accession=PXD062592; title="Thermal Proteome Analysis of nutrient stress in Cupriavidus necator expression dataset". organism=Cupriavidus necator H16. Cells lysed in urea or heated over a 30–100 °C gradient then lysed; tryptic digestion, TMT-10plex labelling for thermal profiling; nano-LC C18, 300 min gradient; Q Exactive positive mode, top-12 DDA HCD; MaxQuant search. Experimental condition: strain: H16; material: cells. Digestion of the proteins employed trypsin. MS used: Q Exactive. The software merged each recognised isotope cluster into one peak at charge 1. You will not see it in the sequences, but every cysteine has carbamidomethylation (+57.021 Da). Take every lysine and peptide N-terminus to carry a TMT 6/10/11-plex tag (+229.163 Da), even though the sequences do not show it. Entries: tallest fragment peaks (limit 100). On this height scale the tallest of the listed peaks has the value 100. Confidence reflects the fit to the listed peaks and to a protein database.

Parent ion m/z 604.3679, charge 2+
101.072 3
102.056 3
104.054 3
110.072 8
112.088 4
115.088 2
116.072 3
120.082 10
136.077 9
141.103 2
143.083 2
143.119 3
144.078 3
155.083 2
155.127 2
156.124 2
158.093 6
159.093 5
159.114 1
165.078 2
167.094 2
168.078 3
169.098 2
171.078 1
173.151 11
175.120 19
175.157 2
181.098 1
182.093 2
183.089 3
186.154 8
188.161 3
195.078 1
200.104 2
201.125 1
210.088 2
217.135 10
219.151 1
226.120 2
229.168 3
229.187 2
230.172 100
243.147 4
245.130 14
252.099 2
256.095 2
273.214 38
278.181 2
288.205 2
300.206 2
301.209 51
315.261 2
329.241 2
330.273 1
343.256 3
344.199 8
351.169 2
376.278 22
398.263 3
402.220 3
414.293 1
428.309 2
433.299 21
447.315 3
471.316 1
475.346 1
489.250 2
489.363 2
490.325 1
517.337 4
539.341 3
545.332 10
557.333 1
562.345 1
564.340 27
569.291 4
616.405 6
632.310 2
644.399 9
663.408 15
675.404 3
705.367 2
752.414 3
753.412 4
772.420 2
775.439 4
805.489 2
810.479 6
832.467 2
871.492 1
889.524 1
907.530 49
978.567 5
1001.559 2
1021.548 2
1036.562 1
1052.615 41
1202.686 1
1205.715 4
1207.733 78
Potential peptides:
1. APFVMGK 0.99
Modified residues: only the fixed ones | Theoretical neutral mass: 1206.7200 Da | Matched intensity: 62% | Bond coverage: 6 of 6 | Protein: Beta-ketoadipyl-CoA thiolase (pcaF, Q0K4S3) | Location: 123-129 | Organism: Cupriavidus necator | Order not fixed by the main ion series: none
Assignments: 230.172 = whole tag; 1207.733 = p+; 301.209 = b1+; 907.530 = y6+; 273.214 = a1+; 564.340 = y3+; 376.278 = y1+; 433.299 = y2+; 663.408 = y4+; 120.082 = immonium F; 545.332 = b3+; 644.399 = b4+; 344.199 = int PFV; 810.479 = y5+; 616.405 = a4+; 775.439 = b5+; 517.337 = a3+; 104.054 = immonium M; 398.263 = b2+; 832.467 = b6+